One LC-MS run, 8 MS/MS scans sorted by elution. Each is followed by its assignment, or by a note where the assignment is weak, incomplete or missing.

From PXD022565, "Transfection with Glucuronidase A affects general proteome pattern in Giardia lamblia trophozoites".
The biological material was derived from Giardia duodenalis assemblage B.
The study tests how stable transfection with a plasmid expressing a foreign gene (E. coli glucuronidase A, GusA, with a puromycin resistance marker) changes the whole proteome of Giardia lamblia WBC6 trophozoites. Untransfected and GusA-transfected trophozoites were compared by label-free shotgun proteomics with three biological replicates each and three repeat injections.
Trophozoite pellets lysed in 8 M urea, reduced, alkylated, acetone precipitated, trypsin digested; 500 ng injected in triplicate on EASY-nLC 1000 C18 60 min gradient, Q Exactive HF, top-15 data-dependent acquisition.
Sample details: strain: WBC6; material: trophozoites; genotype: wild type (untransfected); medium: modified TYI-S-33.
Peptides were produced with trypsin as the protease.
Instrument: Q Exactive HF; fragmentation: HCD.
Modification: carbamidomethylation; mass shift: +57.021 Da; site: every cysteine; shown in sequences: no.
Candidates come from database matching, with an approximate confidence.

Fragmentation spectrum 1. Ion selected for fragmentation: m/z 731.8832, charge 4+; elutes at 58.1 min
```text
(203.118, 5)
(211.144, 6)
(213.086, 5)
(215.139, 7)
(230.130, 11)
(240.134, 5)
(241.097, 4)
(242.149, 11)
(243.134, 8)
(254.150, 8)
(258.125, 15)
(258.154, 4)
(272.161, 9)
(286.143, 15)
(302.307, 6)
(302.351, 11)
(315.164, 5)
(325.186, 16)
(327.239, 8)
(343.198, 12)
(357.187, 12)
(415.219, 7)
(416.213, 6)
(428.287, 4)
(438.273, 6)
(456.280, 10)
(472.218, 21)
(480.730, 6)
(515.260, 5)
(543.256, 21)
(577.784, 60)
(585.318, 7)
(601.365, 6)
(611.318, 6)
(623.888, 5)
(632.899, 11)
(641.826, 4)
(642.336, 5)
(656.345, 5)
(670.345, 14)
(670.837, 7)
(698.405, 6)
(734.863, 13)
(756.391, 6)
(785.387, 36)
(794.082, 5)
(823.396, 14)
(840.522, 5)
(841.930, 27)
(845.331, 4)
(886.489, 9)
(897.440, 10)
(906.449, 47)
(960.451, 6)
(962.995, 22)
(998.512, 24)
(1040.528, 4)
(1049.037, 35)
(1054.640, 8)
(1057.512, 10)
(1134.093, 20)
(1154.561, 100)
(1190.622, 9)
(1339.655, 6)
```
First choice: ADVWALGITAIELTEGKPPHSELTSMR via the M+2 peak, probability 0.99
Peak annotations: 1154.561 (y10), 577.784 (y10^2), 906.449 (y16^2), 785.387 (y14^2), 1049.037 (y19^2), 841.930 (y15^2), 998.512 (b10), 962.995 (y17^2), 543.256 (b5), 472.218 (b4), 1134.093 (y21^2), 286.143 (b3), 258.125 (int WA), 823.396 (y7), 670.345 (y12^2), 734.863 (y13^2), 343.198 (int GITA), 230.130 (int WA-CO), 242.149 (int ALG), 1057.512 (y9), 897.440 (y16-H2O^2), 272.161 (int GIT), 1190.622 (y22^2), 254.150 (int GIT-H2O), 243.134 (int IE), 215.139 (int IT), 415.219 (int TAIE), 756.391 (y21^3), 480.730 (y8^2), 960.451 (y8), 1339.655 (y12), 416.213 (int TEGK), 642.336 (y17^3), 794.082 (y22^3), 315.164 (int EGK), 656.345 (b6), 515.260 (a5), 1040.528 (y19-NH3^2), 641.826 (y11^2)

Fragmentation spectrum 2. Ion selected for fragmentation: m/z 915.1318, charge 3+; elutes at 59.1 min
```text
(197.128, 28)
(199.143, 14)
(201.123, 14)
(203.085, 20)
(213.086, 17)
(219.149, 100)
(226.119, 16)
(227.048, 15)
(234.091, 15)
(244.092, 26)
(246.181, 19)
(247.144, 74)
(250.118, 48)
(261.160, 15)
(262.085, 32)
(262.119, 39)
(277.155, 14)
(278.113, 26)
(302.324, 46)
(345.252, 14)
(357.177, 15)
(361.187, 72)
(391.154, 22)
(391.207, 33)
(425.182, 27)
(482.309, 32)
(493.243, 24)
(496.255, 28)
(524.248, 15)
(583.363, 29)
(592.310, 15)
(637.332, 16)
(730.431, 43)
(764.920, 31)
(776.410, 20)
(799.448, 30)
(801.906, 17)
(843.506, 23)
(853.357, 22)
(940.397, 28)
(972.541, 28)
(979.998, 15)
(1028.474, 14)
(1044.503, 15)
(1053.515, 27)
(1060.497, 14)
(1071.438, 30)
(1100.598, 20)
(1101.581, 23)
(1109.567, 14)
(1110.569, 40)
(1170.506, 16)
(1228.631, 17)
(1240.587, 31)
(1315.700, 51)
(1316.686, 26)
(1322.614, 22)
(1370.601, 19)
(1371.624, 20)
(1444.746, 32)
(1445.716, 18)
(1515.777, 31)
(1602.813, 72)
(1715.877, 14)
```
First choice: VFNYLFDQLSAESQQEIFTHVVK via the M+1 peak, probability 0.99
Peak annotations: 219.149 (a2), 247.144 (b2), 361.187 (b3), 1602.813 (y14), 1315.700 (y11), 250.118 (int NY-CO), 730.431 (y6), 262.119 (int FN), 482.309 (y4), 1444.746 (y12), 1240.587 (b21-NH3^2), 1515.777 (y13), 583.363 (y5), 496.255 (a4), 972.541 (y8), 1053.515 (y18^2), 425.182 (int FNY), 244.092 (int DQ), 278.113 (int NY), 843.506 (y7), 1100.598 (y9), 246.181 (y2), 801.906 (y14^2), 637.332 (b5), 979.998 (y17^2), 357.177 (int DQL), 261.160 (int LF), 524.248 (b4), 1044.503 (y18-H2O^2), 345.252 (y3), 201.123 (int LS), 199.143 (int VV), 1715.877 (y15), 277.155 (int YL)

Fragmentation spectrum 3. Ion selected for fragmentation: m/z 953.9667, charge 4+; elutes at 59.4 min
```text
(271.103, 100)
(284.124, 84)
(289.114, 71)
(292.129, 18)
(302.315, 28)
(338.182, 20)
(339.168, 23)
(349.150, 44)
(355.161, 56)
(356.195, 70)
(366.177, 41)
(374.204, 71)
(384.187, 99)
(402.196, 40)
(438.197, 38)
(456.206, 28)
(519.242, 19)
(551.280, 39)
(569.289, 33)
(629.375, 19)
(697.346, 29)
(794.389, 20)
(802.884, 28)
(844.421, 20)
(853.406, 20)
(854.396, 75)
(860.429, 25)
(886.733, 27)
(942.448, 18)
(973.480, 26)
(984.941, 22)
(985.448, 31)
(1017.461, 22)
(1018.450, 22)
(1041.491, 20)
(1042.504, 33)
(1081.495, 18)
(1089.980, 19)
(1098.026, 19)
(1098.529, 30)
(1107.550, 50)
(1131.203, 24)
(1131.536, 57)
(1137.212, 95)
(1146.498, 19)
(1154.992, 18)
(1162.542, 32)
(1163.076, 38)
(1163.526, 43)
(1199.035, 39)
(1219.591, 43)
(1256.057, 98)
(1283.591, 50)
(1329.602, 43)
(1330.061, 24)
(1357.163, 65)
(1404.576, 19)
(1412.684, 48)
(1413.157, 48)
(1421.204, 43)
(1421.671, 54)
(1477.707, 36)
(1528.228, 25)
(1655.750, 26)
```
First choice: GSGSIPADATLQFEIELLDVVEKDHEYPHTNEEK via the M+2 peak, probability 0.90
Peak annotations: 271.103 (b4-H2O), 384.187 (b5-H2O), 1137.212 (y29^3), 284.124 (int PAD), 854.396 (y7), 374.204 (a5), 289.114 (b4), 1357.163 (y22^2), 355.161 (int PADA), 1412.684 (y23-NH3^2), 1421.204 (y23^2), 402.196 (b5), 1477.707 (y24^2), 569.289 (int PADATL), 1162.542 (y19^2), 985.448 (y16^2 iso1), 1098.529 (b12), 456.206 (int PADAT), 1655.750 (y13), 1528.228 (y25^2), 1017.461 (y8), 984.941 (y16^2), 1041.491 (y17^2), 519.242 (y4), 1146.498 (y9), 1098.026 (y18^2), 1081.495 (b12-NH3)

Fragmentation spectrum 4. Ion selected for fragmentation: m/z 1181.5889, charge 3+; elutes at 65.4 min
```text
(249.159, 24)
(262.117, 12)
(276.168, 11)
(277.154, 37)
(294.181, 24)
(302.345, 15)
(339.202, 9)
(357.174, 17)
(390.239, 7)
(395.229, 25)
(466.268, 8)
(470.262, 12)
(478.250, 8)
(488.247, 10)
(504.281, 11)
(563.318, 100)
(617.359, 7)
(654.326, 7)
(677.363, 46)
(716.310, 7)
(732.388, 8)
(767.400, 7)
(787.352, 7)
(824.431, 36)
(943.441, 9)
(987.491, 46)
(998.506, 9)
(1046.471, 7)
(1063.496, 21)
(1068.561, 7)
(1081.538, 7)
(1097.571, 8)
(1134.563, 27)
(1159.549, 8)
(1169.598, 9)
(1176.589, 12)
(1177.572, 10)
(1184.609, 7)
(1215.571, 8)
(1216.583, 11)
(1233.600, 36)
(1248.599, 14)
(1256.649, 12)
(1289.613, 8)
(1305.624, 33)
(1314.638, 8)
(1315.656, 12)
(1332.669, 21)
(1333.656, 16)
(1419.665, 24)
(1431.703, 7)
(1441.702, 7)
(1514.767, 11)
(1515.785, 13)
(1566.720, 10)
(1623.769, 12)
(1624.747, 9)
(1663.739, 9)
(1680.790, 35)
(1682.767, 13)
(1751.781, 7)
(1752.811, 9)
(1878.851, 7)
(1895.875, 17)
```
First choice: YLLNLDSEDLGVVTIGSAGGFNGNFYFNPATFK via the M+2 peak, probability 0.99
Peak annotations: 563.318 (y5), 987.491 (y8), 677.363 (y6), 277.154 (b2), 824.431 (y7), 1233.600 (b11), 1680.790 (y15), 1305.624 (y11), 1134.563 (y9), 395.229 (y3), 249.159 (a2), 294.181 (y2), 1419.665 (y12), 1063.496 (b9), 1332.669 (b12), 1895.875 (y18), 1248.599 (y10), 1176.589 (b10), 262.117 (int FN), 1623.769 (y14), 1315.656 (b12-NH3), 1216.583 (b11-NH3), 1514.767 (b14-H2O), 504.281 (b4), 1566.720 (y13), 1663.739 (y15-NH3), 1159.549 (b10-NH3), 466.268 (y4), 732.388 (b6), 617.359 (b5), 1878.851 (y18-NH3), 390.239 (b3), 1046.471 (b9-NH3)

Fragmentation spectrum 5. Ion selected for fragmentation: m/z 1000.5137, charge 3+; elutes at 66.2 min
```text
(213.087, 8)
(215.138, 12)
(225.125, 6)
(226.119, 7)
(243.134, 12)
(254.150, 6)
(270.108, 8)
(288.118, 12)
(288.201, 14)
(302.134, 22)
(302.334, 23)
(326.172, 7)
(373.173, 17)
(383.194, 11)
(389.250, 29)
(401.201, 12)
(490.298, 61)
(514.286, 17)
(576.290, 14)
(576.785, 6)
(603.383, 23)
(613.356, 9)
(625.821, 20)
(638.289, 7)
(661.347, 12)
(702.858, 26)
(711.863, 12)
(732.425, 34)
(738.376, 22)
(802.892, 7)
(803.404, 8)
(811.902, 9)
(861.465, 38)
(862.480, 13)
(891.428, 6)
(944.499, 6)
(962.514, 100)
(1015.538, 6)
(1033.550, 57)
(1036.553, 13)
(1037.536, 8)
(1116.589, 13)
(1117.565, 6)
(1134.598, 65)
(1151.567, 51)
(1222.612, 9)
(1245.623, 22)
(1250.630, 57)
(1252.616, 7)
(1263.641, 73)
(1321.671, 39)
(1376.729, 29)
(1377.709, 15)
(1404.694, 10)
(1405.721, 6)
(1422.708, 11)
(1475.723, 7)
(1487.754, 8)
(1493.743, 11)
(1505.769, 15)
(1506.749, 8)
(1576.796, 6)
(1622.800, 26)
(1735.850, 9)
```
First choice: DATLLVQHSADVATAEIETATEEITTLR via the M+1 peak, probability 0.99
Peak annotations: 962.514 (y8), 1263.641 (y11), 1134.598 (y10), 490.298 (y4), 1033.550 (y9), 1250.630 (b12), 1151.567 (b11), 1321.671 (b13), 861.465 (y7), 732.425 (y6), 1376.729 (y12), 389.250 (y3), 702.858 (b14-H2O^2), 1622.800 (b16), 603.383 (y5), 1245.623 (y11-H2O), 302.134 (int TAE), 738.376 (b15-H2O^2), 625.821 (b12^2), 373.173 (int SADV), 514.286 (b5), 1505.769 (y13), 576.290 (b11^2), 288.201 (y2), 1036.553 (b10), 1116.589 (y10-H2O), 215.138 (int TL), 661.347 (b13^2), 288.118 (b3), 401.201 (b4), 711.863 (b14^2), 243.134 (int EI), 1493.743 (b15), 383.194 (b4-H2O), 1422.708 (b14), 1404.694 (b14-H2O), 811.902 (b16^2), 613.356 (b6), 1487.754 (y13-H2O), 270.108 (b3-H2O), 802.892 (b16-H2O^2), 944.499 (y8-H2O), 1117.565 (y10-NH3), 225.125 (int EI-H2O), 1015.538 (y9-H2O), 1576.796 (y14)

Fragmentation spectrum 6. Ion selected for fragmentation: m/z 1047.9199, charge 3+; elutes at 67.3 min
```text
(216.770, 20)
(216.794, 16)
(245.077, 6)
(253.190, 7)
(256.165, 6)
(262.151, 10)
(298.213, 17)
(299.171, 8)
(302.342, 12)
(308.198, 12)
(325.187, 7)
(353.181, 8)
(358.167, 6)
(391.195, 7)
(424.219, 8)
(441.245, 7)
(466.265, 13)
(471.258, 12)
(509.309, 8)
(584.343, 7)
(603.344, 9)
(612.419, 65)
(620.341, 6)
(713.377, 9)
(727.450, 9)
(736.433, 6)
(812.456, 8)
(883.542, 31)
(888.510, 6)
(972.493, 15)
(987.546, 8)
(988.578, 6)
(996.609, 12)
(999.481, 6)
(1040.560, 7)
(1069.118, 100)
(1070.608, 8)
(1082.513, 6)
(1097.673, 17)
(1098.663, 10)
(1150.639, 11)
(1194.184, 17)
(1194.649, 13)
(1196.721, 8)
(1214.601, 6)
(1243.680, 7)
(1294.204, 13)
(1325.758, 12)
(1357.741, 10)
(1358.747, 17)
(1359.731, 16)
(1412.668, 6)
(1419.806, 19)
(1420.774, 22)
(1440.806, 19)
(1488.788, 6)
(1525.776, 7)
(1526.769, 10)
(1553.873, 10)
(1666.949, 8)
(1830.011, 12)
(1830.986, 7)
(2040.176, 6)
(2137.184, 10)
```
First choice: LALANATVSYPPIYLLDEVTLGVDPVLKR via the M+1 peak, probability 0.60; LALAN[Deamidated]ATVSYPPIYLLDEVTLGVDPVLKR, probability 0.40
Peak annotations for the leading candidate: 1069.118 (y19^2), 612.419 (y5), 883.542 (y8), 1440.806 (y13), 298.213 (b3), 1097.673 (y10), 1194.184 (y21^2), 466.265 (b5-NH3), 1294.204 (y23^2), 1325.758 (y12), 471.258 (int YPPI), 996.609 (y9), 1830.011 (y16), 1150.639 (y20^2), 2137.184 (y19), 1553.873 (y14), 727.450 (y6), 299.171 (int LAN), 1196.721 (y11), 1666.949 (y15), 1243.680 (y22^2), 584.343 (int PPIYL), 256.165 (int ALA), 736.433 (b8-H2O), 358.167 (int ANAT), 245.077 (int DE), 2040.176 (y18)

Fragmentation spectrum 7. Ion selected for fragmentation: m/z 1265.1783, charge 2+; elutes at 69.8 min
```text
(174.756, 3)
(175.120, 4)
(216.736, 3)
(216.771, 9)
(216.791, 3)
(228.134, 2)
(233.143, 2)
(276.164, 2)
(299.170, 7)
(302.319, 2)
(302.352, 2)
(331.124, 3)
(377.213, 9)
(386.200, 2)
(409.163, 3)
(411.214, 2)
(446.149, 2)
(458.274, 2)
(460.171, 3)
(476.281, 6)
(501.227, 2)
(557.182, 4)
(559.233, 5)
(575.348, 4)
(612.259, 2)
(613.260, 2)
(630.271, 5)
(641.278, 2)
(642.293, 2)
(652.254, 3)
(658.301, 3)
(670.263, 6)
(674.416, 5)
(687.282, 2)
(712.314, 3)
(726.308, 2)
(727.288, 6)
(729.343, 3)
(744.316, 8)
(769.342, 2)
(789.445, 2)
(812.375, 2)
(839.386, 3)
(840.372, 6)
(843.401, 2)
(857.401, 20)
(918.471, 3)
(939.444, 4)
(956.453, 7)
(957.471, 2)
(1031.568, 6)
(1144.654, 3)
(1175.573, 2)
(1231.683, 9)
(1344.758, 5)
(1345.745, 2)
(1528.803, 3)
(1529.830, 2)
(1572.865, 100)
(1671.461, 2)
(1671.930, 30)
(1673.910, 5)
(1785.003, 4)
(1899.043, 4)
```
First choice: AVQSDENIVPMLSILEDVVVTTR via the M+1 peak, probability 0.90
Peak annotations: 1572.865 (y14), 1671.930 (y15), 857.401 (b8), 377.213 (y3), 1231.683 (y11), 744.316 (b7), 956.453 (b9), 299.170 (b3), 727.288 (b7-NH3), 476.281 (y4), 840.372 (b8-NH3), 1031.568 (y9), 630.271 (b6), 674.416 (y6), 1344.758 (y12), 1785.003 (y16), 939.444 (b9-NH3), 1899.043 (y17), 575.348 (y5), 175.120 (y1), 918.471 (y8), 331.124 (int QSD), 839.386 (b8-H2O), 1144.654 (y10), 458.274 (y4-H2O), 613.260 (b6-H2O iso1), 501.227 (b5), 726.308 (b7-H2O), 789.445 (y7), 276.164 (y2), 446.149 (int SDEN), 228.134 (int VQ), 612.259 (b6-H2O), 386.200 (b4)

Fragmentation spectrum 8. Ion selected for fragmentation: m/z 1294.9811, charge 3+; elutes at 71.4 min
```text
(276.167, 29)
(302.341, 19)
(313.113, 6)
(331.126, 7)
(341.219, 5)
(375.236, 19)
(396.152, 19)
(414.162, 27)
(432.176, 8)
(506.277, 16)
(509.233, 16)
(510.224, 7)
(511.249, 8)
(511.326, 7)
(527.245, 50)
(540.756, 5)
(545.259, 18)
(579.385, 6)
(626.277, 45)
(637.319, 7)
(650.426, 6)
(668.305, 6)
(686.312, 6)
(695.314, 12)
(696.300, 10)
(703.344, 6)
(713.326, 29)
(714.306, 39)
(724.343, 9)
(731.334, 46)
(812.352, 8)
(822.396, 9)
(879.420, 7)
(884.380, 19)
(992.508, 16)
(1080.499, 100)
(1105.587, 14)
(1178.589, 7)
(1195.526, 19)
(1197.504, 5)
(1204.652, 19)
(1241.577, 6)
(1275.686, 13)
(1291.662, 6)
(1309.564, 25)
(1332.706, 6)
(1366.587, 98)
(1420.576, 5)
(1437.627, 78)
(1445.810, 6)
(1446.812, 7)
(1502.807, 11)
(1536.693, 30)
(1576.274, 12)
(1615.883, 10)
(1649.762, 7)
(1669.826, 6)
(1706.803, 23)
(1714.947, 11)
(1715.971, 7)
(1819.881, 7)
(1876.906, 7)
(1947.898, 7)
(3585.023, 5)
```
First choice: DNTTLWPGENLDPVGILVAGLGLVAGNDPVCSMMVTR via the M+1 peak, probability 0.98
Peak annotations: 1080.499 (y9), 1366.587 (y12), 1437.627 (y13), 527.245 (b5-H2O), 731.334 (b6), 626.277 (int PGENLD), 714.306 (b6-NH3), 1536.693 (y14), 276.167 (y2), 713.326 (b6-H2O), 414.162 (b4-H2O), 1309.564 (y11), 1706.803 (y16), 1195.526 (y10), 375.236 (y3), 884.380 (y7), 545.259 (b5), 506.277 (y4), 1576.274 (y31^2), 724.343 (y6), 511.249 (int PGENL), 432.176 (b4), 1876.906 (y18), 1649.762 (y15), 331.126 (b3), 1819.881 (y17), 637.319 (y5), 703.344 (a6), 1241.577 (b11), 579.385 (int PVGILV), 313.113 (b3-H2O), 540.756 (y9^2), 341.219 (int LVAG)